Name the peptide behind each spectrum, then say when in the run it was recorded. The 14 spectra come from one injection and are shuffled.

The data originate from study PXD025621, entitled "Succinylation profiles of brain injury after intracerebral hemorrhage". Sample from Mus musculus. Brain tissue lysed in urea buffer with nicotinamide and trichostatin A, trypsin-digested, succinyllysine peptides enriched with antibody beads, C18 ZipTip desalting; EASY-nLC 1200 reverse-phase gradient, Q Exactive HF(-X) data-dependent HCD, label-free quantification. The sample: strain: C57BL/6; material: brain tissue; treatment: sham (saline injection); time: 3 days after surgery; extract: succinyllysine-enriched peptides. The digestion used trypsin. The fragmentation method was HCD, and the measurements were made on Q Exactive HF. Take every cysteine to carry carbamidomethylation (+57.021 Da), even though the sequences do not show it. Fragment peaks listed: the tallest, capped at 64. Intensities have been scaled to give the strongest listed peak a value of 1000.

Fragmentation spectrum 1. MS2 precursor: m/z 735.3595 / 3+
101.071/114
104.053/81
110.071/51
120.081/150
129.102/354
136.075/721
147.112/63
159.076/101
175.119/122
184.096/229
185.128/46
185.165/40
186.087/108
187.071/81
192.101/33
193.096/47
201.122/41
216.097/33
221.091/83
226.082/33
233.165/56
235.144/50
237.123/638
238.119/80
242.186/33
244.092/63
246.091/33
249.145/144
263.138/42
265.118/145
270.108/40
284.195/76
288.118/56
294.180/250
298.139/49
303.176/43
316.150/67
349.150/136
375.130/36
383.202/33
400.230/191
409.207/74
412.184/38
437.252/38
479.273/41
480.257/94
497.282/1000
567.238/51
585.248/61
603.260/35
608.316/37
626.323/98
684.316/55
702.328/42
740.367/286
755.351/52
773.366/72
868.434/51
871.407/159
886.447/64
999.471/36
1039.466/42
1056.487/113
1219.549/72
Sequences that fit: {"DATSK(succ)VALVYGQMNEPPGAR": "confident"}
Peak assignments: 497.282 y5, 136.075 imm(Y), 740.367 y7, 400.230 y4, 871.407 y8, 249.145 y5(2+), 349.150 int(YGQ), 175.119 y1, 101.071 imm(Q), 1056.487 y10, 186.087 int(GQ), 159.076 a2, 626.323 y6, 480.257 y5-NH3, 221.091 int(YG), 187.071 b2, 104.053 imm(M), 284.195 int(VAL), 773.366 b7, 1219.549 y11, 316.150 int(SK(succ)), 886.447 b8, 244.092 int(NE), 585.248 b5-H2O, 288.118 b3, 684.316 b6-H2O, 755.351 b7-H2O, 868.434 b8-H2O, 235.144 int(VY-CO), 298.139 int(SK(succ)-H2O), 193.096 int(YG-CO), 185.128 int(AL), 303.176 y3, 263.138 int(VY), 702.328 b6, 1039.466 y10-NH3, 270.108 b3-H2O, 608.316 y6-H2O, 999.471 y9, 375.130 int(MNE), 603.260 b5, 383.202 y4-NH3, 246.091 int(MN), 226.082 int(NE-H2O), 216.097 int(NE-CO)
RT (min): 35.2

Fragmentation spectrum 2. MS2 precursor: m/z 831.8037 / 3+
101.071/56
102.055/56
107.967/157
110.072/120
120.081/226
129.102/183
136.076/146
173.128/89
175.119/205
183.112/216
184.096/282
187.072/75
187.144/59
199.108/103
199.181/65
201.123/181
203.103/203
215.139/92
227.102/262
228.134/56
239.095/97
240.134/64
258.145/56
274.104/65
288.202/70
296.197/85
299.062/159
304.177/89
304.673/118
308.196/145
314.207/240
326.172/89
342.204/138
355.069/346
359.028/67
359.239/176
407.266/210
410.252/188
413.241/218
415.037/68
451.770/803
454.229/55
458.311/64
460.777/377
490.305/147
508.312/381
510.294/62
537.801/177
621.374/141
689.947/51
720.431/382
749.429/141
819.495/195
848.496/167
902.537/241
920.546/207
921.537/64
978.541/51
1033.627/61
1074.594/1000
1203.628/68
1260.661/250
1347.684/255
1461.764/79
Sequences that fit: {"K(succ)LAPPLVTLLSGEPEVQYVALR": "confident"}
Peak assignments: 1074.594 y9, 451.770 b8-H2O(2+), 720.431 b6, 508.312 b9-H2O(2+), 460.777 b8(2+), 227.102 int(EP), 1347.684 y12, 1260.661 y11, 902.537 b8-H2O, 314.207 a2, 413.241 b3, 407.266 int(PPLV), 920.546 b8, 175.119 y1, 819.495 b7, 410.252 b7(2+), 201.123 a1, 537.801 y9(2+), 359.239 y3, 848.496 y7, 136.076 imm(Y), 308.196 int(PPL), 621.374 y5, 749.429 y6, 342.204 b2, 199.108 int(EP-CO), 215.139 int(TL), 304.177 b5(2+), 326.172 int(PEV), 187.072 int(GE), 288.202 y2, 1203.628 y10, 274.104 int(SGE), 458.311 y4, 240.134 int(LSG-H2O), 510.294 b4, 1033.627 b9, 187.144 int(TL-CO), 228.134 int(VQ), 258.145 int(LSG), 101.071 imm(Q), 102.055 imm(E), 454.229 int(PEVQ)
RT (min): 53.4

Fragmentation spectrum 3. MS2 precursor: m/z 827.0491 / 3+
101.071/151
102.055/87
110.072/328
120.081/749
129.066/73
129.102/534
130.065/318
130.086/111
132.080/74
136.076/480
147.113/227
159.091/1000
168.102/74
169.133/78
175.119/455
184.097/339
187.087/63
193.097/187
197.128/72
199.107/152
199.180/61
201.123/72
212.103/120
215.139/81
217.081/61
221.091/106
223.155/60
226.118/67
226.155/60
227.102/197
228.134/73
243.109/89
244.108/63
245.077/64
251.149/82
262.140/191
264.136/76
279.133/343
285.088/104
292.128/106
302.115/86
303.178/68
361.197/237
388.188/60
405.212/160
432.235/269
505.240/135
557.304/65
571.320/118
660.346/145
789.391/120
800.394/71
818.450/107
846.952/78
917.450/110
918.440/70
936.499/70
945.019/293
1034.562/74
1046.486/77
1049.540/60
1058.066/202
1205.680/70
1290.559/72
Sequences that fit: {"QYLLNQGWWDEEQEK(succ)AWR": "confident"}
Peak assignments: 159.091 imm(W), 136.076 imm(Y), 175.119 y1, 432.235 y3, 361.197 y2, 405.212 b3, 101.071 a1, 660.346 y4, 789.391 y5, 917.450 y6, 292.128 b2, 102.055 imm(E), 1046.486 y7, 264.136 a2, 1290.559 y9, 800.394 b7-NH3, 388.188 b3-NH3
RT (min): 39.0

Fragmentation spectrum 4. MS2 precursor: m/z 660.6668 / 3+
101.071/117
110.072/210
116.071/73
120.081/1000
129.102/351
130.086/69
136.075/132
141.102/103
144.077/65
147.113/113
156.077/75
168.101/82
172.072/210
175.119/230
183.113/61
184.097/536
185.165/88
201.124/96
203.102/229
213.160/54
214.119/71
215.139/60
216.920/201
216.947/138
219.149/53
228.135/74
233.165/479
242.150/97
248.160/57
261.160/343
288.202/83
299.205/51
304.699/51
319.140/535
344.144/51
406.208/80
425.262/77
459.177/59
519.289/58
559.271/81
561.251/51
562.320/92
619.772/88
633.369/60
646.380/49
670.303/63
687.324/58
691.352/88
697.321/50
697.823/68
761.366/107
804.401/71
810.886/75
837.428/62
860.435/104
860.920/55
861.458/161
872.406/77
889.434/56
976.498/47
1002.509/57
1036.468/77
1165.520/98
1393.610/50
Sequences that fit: {"LFVGGIK(succ)EDTEEHHLR": "probable", "IFVGGIK(succ)EDTEEHHLR": "unlikely"}
Peak assignments, taking the likeliest candidate: 120.081 imm(F), 233.165 a2, 261.160 b2, 175.119 y1, 110.072 imm(H), 1165.520 y9, 562.320 y4, 691.352 y5, 288.202 y2, 425.262 y3, 1036.468 y8, 810.886 y13(2+), 228.135 int(GGI), 214.119 int(VGG), 697.823 y10(2+)+i, 1393.610 y10, 697.321 y10(2+)
RT (min): 21.0

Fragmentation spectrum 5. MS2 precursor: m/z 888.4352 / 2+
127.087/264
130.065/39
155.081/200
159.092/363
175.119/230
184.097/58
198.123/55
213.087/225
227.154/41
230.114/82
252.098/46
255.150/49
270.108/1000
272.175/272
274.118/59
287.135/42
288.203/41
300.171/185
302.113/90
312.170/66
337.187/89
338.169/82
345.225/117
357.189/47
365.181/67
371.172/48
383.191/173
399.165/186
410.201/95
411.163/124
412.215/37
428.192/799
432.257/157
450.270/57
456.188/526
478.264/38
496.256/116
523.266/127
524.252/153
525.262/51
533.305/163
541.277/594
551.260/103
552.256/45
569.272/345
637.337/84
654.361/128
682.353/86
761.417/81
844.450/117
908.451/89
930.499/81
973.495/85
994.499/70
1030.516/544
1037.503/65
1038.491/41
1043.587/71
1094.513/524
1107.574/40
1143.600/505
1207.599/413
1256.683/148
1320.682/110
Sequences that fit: {"GPDWILGEM(ox)K(succ)TSGLR": "confident"}
Peak assignments: 270.108 b3, 428.192 a4, 541.277 a5, 1030.516 y9-CH4SO, 456.188 b4, 1094.513 y9, 1143.600 y10-CH4SO, 1207.599 y10, 159.092 imm(W), 569.272 b5, 272.175 int(WI-CO), 127.087 a2, 175.119 y1, 213.087 int(PD), 155.081 b2, 399.165 int(PDW), 300.171 int(WI), 533.305 y5, 432.257 y4, 1256.683 y11-CH4SO, 654.361 a6, 844.450 y7-CH4SO, 345.225 y3, 1320.682 y11, 551.260 b5-H2O, 302.113 int(DW), 908.451 y7, 682.353 b6, 973.495 y8-CH4SO, 761.417 y6, 274.118 int(DW-CO), 252.098 b3-H2O, 288.203 y2
RT (min): 34.3

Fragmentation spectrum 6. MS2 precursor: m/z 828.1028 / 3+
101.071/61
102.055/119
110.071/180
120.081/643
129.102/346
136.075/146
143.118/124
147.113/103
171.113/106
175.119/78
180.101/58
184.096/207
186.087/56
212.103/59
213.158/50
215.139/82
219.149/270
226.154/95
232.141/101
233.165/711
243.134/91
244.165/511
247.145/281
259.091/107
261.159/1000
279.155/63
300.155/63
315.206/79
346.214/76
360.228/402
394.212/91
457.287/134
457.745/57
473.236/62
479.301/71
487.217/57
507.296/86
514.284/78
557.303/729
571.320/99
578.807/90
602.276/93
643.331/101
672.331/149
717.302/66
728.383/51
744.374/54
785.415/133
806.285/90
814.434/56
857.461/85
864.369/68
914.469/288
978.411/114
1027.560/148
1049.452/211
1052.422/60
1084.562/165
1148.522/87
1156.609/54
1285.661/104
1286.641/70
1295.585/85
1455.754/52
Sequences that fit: {"RPFTQNLGLEELGIELDPK(succ)GR": "confident"}
Peak assignments: 557.303 y4, 120.081 imm(F), 1084.562 y9, 672.331 y5, 1027.560 b9, 785.415 y6, 102.055 imm(E), 1285.661 b11, 232.141 y2, 643.331 b11(2+), 578.807 b10(2+), 857.461 b7, 175.119 y1, 514.284 b9(2+), 300.155 int(GLE), 279.155 y4(2+), 101.071 imm(Q), 457.745 b8(2+), 744.374 b6, 1156.609 b10, 1455.754 b13, 728.383 b13(2+)
RT (min): 39.6

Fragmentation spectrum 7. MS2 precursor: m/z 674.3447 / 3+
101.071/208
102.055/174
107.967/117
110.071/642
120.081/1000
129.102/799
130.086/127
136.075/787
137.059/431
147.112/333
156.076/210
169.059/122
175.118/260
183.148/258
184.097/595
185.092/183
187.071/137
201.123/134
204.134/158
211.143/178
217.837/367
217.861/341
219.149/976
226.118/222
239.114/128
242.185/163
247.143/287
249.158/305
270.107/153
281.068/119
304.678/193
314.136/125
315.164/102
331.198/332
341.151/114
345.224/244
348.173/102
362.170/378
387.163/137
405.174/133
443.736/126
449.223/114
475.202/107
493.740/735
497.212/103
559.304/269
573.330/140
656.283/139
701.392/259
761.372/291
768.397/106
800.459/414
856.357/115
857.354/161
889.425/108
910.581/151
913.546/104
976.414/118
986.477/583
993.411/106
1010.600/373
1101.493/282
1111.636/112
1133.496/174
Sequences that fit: {"EGTYQGHHTPIVQK(succ)GLR": "confident"}
Peak assignments: 136.075 imm(Y), 110.071 imm(H), 800.459 y6, 1010.600 y8, 175.118 y1, 701.392 y5, 345.224 y3, 101.071 imm(Q), 102.055 a1, 270.107 b3-H2O, 573.330 y4, 187.071 b2, 387.163 b7(2+), 169.059 b2-H2O, 1111.636 y9, 993.411 b9-H2O, 913.546 y7, 497.212 b9-H2O(2+)
RT (min): 11.4

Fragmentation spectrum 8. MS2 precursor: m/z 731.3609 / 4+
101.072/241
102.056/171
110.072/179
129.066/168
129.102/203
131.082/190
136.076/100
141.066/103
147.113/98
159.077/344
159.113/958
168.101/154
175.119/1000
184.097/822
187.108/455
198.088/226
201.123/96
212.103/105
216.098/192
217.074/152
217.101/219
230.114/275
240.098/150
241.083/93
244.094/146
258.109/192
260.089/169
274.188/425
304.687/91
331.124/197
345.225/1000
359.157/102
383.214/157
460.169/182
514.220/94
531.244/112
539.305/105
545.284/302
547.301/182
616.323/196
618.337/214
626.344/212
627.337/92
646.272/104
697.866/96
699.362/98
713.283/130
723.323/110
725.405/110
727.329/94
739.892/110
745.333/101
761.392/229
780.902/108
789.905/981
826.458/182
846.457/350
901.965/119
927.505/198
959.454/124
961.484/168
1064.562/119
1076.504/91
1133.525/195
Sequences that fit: {"SVTNEDVTQEQLGGAK(succ)THTTVSGVAHR": "confident"}
Peak assignments: 175.119 y1, 789.905 y15(2+), 159.113 a2, 187.108 b2, 846.457 y16(2+), 230.114 int(TQ), 101.072 imm(Q), 761.392 y14(2+), 198.088 int(TN-H2O), 626.344 y6, 927.505 y9, 216.098 int(TN), 258.109 int(QE), 460.169 int(TNED), 826.458 y8, 110.072 imm(H), 102.056 imm(E), 129.066 int(GA), 383.214 y3, 240.098 int(QE-H2O), 244.094 int(NE), 901.965 y17-NH3(2+), 1064.562 y10, 531.244 b5, 725.405 y7, 780.902 y15-H2O(2+), 212.103 int(TQ-H2O), 539.305 y5, 646.272 b6, 359.157 int(TQE), 745.333 b7, 201.123 int(VT), 727.329 b7-H2O, 514.220 b5-NH3
RT (min): 16.4

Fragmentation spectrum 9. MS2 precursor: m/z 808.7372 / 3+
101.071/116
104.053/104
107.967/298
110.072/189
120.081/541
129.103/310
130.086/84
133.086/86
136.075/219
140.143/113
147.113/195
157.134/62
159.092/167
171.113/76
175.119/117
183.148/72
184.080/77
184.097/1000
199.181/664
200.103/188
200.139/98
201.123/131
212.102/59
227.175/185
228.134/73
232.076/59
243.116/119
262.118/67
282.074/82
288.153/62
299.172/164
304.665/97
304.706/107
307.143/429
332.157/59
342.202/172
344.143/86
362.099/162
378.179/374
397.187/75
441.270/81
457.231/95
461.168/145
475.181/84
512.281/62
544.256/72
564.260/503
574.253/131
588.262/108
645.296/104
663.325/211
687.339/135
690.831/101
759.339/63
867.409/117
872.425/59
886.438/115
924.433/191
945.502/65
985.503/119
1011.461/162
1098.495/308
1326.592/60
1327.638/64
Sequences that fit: {"LIDDMVAQVLK(succ)SSGGFVWACK": "confident"}
Peak assignments: 199.181 a2, 120.081 imm(F), 564.260 y4, 307.143 y2, 378.179 y3, 129.103 y1-H2O, 1098.495 y10, 663.325 y5, 147.113 y1, 924.433 y8, 200.103 int(AQ), 227.175 b2, 342.202 b3, 159.092 imm(W), 299.172 int(VAQ), 362.099 int(DDM), 1011.461 y9, 461.168 int(DDMV), 687.339 b6, 985.503 b9, 867.409 y7, 101.071 imm(Q), 886.438 b8, 588.262 b5, 104.053 imm(M), 200.139 int(QV-CO), 457.231 b4, 344.143 int(IDD), 130.086 y1-NH3, 475.181 int(IDDM), 441.270 int(VLK(succ)), 171.113 int(VA), 397.187 y6-NH3(2+), 228.134 int(QV), 262.118 int(GGF), 1326.592 y11, 232.076 int(AC), 872.425 b16-H2O(2+)
RT (min): 54.2

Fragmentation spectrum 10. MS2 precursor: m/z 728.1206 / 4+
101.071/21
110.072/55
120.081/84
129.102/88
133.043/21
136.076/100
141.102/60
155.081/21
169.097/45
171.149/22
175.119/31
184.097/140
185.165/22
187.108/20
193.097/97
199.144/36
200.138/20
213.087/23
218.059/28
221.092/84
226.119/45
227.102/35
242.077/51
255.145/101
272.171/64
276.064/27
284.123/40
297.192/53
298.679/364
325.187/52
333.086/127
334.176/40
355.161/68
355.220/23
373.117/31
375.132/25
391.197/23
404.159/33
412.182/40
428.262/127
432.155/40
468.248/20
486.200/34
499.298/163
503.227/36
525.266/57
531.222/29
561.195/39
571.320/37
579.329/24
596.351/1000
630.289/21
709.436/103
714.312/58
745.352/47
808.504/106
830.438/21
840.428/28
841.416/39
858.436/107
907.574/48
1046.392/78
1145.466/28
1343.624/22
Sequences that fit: {"GYLGPEQLPDCLK(succ)GCDVVVIPAGVPR": "confident"}
Peak assignments: 596.351 y6, 298.679 y6(2+), 499.298 y5, 333.086 int(GCD), 428.262 y4, 858.436 b8, 808.504 y8, 709.436 y7, 255.145 y2-NH3, 136.076 imm(Y), 193.097 a2, 221.092 b2, 355.161 int(PEQ), 272.171 y2, 141.102 int(PA-CO), 714.312 int(PDCLK(succ)), 325.187 int(PAGV), 907.574 y9, 745.352 b7, 226.119 int(PAG), 169.097 int(PA), 412.182 int(GPEQ), 432.155 int(GCDV), 334.176 b3, 284.123 int(GPE), 561.195 int(K(succ)GCD), 841.416 b8-NH3, 199.144 int(VV), 227.102 int(PE), 486.200 int(LPDC), 175.119 y1, 373.117 int(PDC), 218.059 int(GC), 840.428 y22(3+), 276.064 int(DC), 375.132 int(CDV), 579.329 y6-NH3, 213.087 int(PD), 355.220 y7(2+), 391.197 b4, 171.149 int(VV-CO), 1343.624 b12, 830.438 a8, 101.071 imm(Q), 133.043 imm(C(cam)), 155.081 int(GP), 468.248 int(PEQL)
RT (min): 42.6

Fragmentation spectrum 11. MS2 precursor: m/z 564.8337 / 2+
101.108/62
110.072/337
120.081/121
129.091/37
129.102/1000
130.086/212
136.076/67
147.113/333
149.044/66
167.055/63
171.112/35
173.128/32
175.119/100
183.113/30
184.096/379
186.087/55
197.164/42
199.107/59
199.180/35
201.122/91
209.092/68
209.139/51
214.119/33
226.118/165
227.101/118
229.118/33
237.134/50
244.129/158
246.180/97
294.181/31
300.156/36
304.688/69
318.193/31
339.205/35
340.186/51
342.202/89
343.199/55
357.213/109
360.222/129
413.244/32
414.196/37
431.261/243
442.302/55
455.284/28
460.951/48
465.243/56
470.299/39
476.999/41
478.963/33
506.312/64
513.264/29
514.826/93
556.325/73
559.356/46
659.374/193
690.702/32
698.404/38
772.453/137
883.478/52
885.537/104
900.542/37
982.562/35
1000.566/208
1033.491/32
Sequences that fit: {"KDLLK(succ)ANVK": "confident"}
Peak assignments: 129.102 y1-H2O, 147.113 y1, 431.261 y4, 130.086 y1-NH3, 1000.566 y8, 659.374 y5, 226.118 b2-H2O, 244.129 b2, 772.453 y6, 360.222 y3, 227.101 b2-NH3, 357.213 b3, 885.537 y7, 246.180 y2, 201.122 int(DL-CO), 342.202 int(LK(succ)), 556.325 prec-NH3(2+), 101.108 a1, 343.199 y3-NH3, 442.302 a4, 186.087 int(AN), 883.478 b7, 340.186 b3-NH3, 470.299 b4, 698.404 b5, 414.196 int(K(succ)AN), 300.156 int(K(succ)A), 339.205 b3-H2O, 982.562 b8, 214.119 int(NV), 229.118 int(DL), 513.264 int(K(succ)ANV), 455.284 int(LLK(succ))
RT (min): 10.6

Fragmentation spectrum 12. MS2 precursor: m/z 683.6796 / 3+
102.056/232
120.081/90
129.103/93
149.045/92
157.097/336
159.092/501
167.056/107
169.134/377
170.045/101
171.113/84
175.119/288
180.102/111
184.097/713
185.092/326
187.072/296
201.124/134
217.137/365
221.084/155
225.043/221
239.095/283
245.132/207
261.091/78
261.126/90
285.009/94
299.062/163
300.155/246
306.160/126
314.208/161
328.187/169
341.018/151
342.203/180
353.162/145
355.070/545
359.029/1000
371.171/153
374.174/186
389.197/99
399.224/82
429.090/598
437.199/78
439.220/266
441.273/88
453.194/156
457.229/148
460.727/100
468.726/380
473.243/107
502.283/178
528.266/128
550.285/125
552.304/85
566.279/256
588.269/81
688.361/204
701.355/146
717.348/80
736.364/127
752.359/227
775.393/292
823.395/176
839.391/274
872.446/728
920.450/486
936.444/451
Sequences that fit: {"LMEVK(succ)LGELPSWIM(ox)MR": "probable", "LMEVK(succ)LGELPSWIMM(ox)R": "unlikely"}
Peak assignments, taking the likeliest candidate: 872.446 b14(2+), 159.092 imm(W), 936.444 y7, 468.726 y7(2+), 217.137 a2, 775.393 y6-CH4SO, 175.119 y1, 839.391 y6, 439.220 int(EVK(succ)-H2O), 566.279 y4, 300.155 int(LGE), 102.056 imm(E), 752.359 y5, 245.132 b2, 688.361 y5-CH4SO, 374.174 b3, 502.283 y4-CH4SO, 453.194 y3, 371.171 int(PSW), 457.229 int(EVK(succ)), 701.355 b5, 353.162 int(PSW-H2O), 528.266 int(K(succ)LGE), 306.160 y2, 473.243 b4, 389.197 y3-CH4SO, 441.273 int(VK(succ)L), 399.224 int(K(succ)LG), 588.269 int(MEVK(succ))
RT (min): 48.2

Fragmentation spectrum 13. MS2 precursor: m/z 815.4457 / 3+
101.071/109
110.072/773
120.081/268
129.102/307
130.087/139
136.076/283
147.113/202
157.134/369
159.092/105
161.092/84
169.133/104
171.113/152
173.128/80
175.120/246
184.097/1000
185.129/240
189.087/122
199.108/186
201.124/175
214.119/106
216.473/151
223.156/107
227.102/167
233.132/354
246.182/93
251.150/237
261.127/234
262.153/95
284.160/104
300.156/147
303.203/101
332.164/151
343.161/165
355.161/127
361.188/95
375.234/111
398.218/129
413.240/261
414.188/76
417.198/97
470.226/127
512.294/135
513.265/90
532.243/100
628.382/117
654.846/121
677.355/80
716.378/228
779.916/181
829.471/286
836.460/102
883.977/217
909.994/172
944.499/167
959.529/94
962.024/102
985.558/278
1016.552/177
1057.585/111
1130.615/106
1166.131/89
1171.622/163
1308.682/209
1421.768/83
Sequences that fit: {"IAK(succ)NVFLHLHNLDLGFHLSR": "confident"}
Peak assignments: 110.072 imm(H), 157.134 a2, 829.471 y7, 120.081 imm(F), 413.240 b3, 175.120 y1, 185.129 b2, 251.150 int(LH), 716.378 y6, 1308.682 y11, 779.916 y13(2+), 1016.552 y17(2+), 201.124 int(LS), 909.994 y15(2+), 944.499 y8, 343.161 int(K(succ)N), 1171.622 y10, 171.113 int(LG), 300.156 int(AK(succ)), 512.294 y4, 398.218 int(FLH), 654.846 y11(2+), 1057.585 y9, 375.234 y3, 223.156 int(LH-CO), 214.119 int(NV), 1130.615 y18(2+), 836.460 y14(2+), 262.153 y2, 361.188 int(NVF), 959.529 y16(2+), 513.265 int(AK(succ)NV), 1166.131 y19(2+), 1421.768 y12, 173.128 int(LS-CO)
RT (min): 37.2

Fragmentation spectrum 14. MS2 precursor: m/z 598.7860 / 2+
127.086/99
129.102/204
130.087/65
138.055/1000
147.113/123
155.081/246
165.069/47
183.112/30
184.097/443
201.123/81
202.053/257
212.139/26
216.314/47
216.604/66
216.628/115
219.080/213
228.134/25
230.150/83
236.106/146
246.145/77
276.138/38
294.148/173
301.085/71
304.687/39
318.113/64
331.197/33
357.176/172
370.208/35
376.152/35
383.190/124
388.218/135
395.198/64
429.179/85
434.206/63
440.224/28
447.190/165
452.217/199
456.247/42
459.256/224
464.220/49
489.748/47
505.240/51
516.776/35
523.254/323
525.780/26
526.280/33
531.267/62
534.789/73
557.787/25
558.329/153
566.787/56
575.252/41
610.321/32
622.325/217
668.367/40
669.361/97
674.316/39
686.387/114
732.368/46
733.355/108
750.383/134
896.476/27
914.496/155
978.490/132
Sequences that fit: {"AM(ox)K(succ)QVAGTM(ox)K": "confident"}
Peak assignments: 523.254 y5, 155.081 b2-CH4SO, 459.256 y5-CH4SO, 622.325 y6, 219.080 b2, 129.102 y1-H2O, 452.217 y4, 294.148 y2, 447.190 b3, 914.496 y8-CH4SO, 388.218 y4-CH4SO, 750.383 y7, 978.490 y8, 383.190 b3-CH4SO, 147.113 y1, 686.387 y7-CH4SO, 733.355 y7-NH3, 429.179 b3-H2O, 230.150 y2-CH4SO, 130.087 y1-NH3, 395.198 y3, 434.206 y4-H2O, 566.787 prec-CH4SO(2+), 505.240 y5-H2O, 489.748 y8(2+), 732.368 y7-H2O, 456.247 int(K(succ)QV), 575.252 b4, 674.316 b5, 276.138 y2-H2O, 331.197 y3-CH4SO, 610.321 b5-CH4SO, 228.134 int(VAG)
RT (min): 4.8